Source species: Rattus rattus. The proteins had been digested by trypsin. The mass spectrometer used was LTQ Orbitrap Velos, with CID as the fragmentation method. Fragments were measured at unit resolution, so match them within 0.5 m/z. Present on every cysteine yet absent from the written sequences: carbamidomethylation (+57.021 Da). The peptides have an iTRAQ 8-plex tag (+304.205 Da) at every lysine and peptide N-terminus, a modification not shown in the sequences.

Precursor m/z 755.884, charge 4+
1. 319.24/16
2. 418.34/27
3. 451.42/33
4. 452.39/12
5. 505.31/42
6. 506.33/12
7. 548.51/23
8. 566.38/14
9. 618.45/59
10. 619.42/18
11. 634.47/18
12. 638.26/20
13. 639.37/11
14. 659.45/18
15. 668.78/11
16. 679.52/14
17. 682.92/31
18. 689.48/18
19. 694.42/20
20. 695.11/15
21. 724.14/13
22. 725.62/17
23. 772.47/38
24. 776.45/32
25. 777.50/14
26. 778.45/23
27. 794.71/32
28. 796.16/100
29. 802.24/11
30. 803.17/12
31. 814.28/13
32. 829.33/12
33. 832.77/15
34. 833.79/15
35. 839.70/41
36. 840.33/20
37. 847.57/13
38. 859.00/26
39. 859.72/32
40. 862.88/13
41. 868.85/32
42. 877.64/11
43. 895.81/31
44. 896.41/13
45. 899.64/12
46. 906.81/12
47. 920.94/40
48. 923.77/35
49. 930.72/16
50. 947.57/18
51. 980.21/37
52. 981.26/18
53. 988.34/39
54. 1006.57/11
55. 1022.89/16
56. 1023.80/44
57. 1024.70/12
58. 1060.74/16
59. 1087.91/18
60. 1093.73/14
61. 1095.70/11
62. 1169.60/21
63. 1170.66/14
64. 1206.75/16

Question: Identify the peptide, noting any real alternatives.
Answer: AQQEAEAAQRLSEEEAQASAISVGSR
How sure: 99%

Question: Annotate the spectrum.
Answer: 319.24 (y_3); 418.34 (y_4); 505.31 (y_5); 506.33 (y_5 M+1); 618.45 (y_6); 619.42 (y_6 M+1); 689.48 (y_7); 694.42 (b_10(2+)); 776.45 (y_8); 777.50 (y_8 M+1); 794.71 (b_12(2+)); 847.57 (y_9); 859.00 (b_13(2+)); 895.81 (y_17(2+)); 923.77 (b_14(2+)); 988.34 (b_15(2+)); 1023.80 (b_16(2+)); 1087.91 (b_17(2+))

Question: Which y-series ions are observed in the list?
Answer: y3, y4, y5, y6, y7, y8, y9 and y17.